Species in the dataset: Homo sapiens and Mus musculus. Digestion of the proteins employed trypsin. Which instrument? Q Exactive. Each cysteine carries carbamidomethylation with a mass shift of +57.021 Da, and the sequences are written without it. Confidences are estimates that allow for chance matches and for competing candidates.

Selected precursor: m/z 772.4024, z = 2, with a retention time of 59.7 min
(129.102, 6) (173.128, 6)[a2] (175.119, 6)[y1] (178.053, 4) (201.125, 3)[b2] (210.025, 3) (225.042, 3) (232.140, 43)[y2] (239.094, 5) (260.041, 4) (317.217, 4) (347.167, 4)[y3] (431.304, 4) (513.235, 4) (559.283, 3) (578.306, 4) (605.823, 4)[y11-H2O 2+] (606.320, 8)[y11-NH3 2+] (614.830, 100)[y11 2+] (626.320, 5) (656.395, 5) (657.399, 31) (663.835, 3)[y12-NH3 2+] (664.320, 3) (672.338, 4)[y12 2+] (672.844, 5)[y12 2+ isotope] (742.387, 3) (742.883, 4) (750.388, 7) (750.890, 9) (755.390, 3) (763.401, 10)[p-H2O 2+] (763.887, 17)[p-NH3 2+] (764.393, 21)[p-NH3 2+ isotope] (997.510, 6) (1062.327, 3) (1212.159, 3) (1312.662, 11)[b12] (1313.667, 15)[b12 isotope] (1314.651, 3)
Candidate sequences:
1. TVDGPSGKLWRDGR (prob. 90%)
Modified residues: none
Molecular formula: C66H106N22O21
Mass error: -0.0 ppm
Intensity explained: 67%